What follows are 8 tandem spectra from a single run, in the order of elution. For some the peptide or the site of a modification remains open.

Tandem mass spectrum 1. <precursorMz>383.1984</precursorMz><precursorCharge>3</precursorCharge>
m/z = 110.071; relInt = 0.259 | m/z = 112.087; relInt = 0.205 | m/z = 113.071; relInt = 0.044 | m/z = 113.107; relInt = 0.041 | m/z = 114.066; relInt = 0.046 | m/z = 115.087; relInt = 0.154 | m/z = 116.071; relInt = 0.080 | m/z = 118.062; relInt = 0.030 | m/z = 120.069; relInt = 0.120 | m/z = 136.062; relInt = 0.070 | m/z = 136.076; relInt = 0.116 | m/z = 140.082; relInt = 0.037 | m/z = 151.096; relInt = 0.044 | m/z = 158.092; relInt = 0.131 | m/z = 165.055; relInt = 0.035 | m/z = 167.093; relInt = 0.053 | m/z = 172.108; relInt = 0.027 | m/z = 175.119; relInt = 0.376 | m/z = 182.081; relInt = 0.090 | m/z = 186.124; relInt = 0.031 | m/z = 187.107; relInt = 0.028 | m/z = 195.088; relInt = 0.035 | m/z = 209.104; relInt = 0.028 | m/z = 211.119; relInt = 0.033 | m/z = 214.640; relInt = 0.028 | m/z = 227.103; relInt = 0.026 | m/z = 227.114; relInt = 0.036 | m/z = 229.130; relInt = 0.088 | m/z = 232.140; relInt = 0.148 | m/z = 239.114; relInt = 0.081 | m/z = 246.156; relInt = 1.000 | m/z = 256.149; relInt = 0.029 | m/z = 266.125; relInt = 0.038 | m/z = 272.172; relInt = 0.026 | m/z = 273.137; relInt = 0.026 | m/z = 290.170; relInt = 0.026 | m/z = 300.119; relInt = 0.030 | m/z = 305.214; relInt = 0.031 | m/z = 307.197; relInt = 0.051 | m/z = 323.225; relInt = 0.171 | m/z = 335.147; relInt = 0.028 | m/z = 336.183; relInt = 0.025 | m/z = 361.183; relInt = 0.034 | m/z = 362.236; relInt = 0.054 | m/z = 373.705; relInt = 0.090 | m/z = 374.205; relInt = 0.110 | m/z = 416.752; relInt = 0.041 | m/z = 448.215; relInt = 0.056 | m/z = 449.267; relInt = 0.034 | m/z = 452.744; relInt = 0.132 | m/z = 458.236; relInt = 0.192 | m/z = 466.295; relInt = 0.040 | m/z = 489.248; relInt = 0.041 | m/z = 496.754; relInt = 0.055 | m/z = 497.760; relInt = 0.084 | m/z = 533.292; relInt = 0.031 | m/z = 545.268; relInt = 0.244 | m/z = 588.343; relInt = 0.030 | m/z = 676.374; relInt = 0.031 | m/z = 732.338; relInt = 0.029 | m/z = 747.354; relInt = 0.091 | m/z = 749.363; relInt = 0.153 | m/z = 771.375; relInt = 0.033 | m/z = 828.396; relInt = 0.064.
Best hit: unassigned

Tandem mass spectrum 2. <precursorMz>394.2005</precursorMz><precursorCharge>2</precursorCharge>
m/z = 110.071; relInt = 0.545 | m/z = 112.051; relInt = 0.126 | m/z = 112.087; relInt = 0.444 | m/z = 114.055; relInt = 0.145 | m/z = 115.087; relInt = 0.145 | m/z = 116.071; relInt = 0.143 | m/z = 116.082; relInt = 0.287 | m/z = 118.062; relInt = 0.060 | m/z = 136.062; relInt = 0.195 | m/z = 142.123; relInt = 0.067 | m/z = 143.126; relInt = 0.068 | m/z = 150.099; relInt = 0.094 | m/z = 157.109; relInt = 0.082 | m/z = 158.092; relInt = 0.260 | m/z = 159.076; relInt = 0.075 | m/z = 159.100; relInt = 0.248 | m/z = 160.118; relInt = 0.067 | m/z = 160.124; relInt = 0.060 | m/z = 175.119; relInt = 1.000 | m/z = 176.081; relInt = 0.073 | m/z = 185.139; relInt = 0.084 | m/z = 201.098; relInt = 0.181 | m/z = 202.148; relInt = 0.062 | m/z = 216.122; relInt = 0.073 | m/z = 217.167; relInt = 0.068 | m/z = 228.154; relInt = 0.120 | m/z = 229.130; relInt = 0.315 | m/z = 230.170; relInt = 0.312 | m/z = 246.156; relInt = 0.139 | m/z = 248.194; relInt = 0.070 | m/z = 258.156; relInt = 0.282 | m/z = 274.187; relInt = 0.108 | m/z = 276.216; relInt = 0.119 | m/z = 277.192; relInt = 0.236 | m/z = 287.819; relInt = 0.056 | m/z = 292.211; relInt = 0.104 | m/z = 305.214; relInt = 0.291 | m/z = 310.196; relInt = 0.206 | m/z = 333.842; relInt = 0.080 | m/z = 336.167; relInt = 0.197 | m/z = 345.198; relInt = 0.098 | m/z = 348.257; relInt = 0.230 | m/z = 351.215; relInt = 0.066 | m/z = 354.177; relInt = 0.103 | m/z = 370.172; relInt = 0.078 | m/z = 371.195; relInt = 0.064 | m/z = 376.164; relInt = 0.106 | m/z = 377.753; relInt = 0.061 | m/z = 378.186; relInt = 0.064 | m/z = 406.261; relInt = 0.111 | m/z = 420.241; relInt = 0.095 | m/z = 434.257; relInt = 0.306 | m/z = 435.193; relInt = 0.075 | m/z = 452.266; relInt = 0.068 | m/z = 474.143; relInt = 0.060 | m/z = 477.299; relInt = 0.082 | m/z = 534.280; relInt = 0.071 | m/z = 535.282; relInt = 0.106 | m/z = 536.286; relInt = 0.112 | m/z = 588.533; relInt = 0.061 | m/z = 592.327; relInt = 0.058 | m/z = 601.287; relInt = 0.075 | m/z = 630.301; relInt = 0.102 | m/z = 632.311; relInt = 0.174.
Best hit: no reliable match

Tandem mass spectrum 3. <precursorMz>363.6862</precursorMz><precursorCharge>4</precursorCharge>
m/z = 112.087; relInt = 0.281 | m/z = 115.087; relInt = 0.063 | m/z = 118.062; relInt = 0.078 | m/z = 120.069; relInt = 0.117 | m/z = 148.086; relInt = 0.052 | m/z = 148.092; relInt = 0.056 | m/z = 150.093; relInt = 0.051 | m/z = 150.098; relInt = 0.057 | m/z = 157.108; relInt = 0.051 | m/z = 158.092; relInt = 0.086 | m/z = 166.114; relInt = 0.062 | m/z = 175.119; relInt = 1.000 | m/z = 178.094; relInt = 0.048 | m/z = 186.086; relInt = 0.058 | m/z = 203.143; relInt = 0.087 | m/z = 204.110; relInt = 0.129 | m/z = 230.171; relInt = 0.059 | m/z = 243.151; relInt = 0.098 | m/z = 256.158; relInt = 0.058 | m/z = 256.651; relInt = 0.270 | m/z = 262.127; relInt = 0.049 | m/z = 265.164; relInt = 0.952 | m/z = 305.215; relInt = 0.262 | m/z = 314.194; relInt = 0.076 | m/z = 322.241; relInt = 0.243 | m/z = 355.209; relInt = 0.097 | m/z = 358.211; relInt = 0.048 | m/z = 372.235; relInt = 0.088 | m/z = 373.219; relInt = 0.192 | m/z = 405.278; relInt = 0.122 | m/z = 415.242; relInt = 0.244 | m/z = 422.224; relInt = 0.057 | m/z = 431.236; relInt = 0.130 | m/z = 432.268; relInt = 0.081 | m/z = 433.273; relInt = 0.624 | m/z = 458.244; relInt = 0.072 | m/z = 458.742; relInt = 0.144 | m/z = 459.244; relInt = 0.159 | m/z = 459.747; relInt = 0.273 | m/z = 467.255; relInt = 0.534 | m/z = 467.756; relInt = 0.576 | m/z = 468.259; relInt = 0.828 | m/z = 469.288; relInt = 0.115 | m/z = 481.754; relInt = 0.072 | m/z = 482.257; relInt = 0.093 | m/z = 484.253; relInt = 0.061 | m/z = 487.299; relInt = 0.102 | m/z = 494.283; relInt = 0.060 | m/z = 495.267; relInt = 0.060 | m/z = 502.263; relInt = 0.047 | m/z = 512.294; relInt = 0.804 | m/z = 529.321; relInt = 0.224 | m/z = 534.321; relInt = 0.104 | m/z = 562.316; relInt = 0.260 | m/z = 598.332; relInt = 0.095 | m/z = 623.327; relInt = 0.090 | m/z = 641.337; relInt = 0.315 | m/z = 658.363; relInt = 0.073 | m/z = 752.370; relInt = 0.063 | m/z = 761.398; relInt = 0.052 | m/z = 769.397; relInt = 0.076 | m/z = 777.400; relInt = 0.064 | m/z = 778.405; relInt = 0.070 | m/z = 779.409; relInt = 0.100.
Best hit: no confident match

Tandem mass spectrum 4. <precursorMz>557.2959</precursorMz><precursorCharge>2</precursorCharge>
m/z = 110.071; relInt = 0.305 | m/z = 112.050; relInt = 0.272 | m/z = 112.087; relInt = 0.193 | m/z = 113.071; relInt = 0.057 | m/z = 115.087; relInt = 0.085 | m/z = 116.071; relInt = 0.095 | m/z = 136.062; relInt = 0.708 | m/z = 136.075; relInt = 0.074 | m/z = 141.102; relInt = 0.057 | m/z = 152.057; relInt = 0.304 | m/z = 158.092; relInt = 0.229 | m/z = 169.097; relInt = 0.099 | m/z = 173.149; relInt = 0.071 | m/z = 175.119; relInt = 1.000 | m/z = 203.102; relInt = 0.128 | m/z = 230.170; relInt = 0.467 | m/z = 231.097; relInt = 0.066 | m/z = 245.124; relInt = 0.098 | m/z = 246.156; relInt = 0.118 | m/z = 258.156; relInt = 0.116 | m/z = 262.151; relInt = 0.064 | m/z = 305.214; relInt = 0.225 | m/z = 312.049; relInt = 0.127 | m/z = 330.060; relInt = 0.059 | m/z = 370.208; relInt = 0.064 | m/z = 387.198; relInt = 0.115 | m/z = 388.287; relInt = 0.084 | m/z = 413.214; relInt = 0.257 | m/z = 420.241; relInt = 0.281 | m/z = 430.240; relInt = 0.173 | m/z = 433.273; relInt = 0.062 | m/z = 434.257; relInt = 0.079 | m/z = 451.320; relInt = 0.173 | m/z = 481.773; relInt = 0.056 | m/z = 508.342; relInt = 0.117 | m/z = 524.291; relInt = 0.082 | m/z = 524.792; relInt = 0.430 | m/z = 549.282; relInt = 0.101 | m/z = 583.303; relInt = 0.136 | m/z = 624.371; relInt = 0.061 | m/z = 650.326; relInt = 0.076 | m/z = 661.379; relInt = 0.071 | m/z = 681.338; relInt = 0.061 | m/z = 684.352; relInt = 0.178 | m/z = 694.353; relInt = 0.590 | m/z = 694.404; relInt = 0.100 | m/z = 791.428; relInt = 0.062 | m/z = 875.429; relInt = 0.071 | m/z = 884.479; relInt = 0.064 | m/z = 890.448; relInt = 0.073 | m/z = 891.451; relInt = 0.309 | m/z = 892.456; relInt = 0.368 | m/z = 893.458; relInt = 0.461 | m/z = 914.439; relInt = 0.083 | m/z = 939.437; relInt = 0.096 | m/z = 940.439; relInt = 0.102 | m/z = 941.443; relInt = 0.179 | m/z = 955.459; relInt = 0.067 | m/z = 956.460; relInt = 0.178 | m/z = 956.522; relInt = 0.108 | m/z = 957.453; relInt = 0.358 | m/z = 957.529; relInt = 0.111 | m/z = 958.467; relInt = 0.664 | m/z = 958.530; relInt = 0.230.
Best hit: (tmtpro)-DYTPASR (confidence 70%)
Peak annotations: R-NH3 immonium (112.09) | Y immonium (136.08) | y1-NH3 (158.09) | y1 (175.12) | y2-NH3 (245.12) | y2 (262.15) | whole tag (305.21) | y4-NH3 (413.21) | b1 (420.24) | y4 (430.24) | b2 (583.30) | b3 (684.35) | y6 (694.35)

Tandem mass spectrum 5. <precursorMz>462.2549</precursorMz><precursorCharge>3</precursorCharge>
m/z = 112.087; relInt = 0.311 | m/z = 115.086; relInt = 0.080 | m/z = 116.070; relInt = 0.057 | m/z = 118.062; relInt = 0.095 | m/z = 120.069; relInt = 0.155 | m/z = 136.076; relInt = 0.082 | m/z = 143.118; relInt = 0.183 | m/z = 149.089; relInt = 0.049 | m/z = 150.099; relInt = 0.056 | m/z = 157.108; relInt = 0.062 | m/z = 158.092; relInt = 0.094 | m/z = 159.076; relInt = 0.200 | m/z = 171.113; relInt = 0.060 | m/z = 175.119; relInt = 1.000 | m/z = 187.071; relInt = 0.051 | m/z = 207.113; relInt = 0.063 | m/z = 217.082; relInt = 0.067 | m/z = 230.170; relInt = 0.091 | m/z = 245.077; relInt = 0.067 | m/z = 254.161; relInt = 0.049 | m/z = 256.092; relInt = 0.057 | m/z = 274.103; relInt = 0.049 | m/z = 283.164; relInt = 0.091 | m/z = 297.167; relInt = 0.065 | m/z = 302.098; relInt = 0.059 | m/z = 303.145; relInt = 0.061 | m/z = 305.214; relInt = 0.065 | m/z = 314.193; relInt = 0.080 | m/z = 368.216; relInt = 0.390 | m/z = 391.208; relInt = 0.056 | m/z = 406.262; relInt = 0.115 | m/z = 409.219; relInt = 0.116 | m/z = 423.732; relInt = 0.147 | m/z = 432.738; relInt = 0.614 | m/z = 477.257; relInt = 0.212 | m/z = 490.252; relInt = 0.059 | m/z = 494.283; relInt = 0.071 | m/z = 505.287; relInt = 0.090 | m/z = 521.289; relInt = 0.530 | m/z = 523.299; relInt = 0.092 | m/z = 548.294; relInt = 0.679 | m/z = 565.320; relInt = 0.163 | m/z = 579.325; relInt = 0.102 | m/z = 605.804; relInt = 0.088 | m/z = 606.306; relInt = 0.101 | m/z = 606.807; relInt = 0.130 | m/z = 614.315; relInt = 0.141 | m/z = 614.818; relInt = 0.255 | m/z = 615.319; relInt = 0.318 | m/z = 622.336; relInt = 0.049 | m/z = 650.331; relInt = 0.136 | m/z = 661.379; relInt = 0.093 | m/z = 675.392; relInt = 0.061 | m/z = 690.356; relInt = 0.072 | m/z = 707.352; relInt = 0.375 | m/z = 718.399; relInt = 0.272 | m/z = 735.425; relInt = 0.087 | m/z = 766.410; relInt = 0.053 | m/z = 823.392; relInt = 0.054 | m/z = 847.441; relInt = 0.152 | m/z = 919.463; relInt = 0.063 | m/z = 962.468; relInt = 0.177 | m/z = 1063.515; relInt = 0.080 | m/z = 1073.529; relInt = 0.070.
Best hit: none found

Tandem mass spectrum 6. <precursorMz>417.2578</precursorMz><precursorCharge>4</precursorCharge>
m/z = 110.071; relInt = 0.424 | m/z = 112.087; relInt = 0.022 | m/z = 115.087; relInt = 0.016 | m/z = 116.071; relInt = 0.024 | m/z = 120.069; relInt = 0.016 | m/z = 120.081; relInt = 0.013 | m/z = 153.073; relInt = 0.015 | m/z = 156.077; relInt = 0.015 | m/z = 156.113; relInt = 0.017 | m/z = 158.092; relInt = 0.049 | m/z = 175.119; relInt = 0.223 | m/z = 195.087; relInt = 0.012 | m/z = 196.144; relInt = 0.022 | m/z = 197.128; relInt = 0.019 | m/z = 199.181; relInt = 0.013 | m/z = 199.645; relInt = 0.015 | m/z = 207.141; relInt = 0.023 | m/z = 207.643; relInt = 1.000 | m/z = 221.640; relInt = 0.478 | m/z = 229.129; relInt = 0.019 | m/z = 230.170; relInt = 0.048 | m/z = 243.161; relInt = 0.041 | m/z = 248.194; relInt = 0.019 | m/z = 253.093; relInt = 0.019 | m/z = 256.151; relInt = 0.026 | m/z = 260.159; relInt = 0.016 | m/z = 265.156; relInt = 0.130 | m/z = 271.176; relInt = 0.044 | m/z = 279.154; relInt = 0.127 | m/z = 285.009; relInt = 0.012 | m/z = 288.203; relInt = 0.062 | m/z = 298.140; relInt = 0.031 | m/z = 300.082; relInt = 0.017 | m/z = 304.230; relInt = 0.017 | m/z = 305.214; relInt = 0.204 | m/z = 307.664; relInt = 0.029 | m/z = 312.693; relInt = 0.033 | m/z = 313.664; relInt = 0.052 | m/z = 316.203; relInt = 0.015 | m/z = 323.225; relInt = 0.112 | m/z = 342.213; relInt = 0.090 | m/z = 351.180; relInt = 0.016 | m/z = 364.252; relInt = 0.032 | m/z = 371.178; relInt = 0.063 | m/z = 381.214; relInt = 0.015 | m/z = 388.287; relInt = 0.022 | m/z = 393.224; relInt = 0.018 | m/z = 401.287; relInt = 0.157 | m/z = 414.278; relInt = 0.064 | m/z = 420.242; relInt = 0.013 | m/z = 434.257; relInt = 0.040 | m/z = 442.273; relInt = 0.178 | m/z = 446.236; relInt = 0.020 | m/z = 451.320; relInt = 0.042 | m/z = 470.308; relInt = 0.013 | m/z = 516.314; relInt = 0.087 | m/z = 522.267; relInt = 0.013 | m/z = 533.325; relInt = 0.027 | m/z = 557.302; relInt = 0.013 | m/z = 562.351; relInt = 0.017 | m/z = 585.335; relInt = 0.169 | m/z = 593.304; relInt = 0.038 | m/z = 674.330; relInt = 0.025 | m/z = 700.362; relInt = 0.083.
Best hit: no confident match

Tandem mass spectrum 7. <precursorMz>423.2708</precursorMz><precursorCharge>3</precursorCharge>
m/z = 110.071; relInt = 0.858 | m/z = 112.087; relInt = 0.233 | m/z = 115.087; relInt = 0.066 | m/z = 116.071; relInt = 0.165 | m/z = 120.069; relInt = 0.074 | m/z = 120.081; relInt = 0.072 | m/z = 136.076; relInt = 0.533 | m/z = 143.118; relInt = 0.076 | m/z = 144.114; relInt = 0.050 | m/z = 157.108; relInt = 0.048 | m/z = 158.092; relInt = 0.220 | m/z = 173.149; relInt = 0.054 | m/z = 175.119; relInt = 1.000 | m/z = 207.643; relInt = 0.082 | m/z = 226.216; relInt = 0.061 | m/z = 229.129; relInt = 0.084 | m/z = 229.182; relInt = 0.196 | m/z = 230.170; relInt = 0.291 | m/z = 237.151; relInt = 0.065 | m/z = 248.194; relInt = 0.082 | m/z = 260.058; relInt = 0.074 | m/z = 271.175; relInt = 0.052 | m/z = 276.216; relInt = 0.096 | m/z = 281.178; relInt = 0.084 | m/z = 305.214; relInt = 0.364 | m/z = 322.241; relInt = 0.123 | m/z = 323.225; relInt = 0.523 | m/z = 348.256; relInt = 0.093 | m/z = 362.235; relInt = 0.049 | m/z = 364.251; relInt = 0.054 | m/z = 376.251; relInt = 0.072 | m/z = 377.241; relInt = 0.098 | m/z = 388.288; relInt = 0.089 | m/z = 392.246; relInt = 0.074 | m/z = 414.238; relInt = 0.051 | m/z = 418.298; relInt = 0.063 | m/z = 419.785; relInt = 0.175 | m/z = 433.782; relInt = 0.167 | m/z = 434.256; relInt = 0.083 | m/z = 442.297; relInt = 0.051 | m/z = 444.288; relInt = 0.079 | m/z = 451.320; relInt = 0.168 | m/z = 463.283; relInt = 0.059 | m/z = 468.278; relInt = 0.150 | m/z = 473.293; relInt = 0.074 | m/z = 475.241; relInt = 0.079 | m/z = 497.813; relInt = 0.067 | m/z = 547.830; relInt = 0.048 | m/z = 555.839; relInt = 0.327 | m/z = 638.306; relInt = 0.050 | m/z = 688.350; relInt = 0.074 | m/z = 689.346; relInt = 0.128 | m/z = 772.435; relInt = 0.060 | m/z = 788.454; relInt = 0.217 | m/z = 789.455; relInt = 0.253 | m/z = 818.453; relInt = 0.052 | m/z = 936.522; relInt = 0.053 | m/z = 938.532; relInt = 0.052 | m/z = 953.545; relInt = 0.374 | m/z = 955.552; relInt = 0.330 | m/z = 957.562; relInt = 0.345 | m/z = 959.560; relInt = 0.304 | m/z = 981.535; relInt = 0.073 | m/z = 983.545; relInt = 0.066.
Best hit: none found

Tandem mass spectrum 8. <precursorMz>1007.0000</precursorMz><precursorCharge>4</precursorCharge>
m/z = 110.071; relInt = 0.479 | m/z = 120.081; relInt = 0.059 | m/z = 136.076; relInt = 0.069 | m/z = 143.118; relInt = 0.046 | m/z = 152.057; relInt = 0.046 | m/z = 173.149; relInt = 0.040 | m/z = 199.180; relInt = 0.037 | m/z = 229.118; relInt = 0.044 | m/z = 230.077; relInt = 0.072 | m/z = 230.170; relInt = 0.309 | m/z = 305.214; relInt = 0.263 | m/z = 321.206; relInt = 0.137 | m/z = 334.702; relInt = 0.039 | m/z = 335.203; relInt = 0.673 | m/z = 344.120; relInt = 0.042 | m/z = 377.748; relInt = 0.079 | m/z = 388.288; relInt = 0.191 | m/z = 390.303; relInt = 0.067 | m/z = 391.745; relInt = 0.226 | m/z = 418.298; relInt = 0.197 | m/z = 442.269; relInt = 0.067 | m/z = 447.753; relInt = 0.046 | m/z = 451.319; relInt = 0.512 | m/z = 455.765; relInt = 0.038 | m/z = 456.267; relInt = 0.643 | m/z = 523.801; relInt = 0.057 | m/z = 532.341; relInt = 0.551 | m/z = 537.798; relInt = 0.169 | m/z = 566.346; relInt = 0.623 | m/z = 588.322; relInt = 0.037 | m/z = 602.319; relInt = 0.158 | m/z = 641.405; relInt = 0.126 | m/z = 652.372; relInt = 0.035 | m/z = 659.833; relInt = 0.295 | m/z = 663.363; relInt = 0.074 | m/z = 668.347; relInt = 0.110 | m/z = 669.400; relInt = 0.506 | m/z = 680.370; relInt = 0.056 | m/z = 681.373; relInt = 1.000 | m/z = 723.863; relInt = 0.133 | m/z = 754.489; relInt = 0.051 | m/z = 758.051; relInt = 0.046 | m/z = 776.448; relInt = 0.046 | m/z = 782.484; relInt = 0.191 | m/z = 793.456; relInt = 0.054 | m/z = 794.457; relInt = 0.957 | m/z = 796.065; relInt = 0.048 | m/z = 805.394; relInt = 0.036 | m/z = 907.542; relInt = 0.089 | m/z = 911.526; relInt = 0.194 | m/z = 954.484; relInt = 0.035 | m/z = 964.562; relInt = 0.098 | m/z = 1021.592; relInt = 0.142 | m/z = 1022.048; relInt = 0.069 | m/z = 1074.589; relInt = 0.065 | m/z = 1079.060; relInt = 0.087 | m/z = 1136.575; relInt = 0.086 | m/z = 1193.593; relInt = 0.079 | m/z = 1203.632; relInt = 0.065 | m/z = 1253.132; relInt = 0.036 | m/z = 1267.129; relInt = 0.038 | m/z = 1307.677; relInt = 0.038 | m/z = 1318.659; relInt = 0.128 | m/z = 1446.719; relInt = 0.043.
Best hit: not identified

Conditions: Species of origin: Homo sapiens. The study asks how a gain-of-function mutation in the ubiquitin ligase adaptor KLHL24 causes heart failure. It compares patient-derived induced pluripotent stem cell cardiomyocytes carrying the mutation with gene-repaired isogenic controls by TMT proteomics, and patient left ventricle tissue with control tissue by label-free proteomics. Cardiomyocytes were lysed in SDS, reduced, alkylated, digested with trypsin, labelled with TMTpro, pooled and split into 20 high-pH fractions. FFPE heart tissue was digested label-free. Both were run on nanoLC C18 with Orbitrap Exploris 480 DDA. enzyme=trypsin. Setup: Orbitrap Exploris 480, HCD.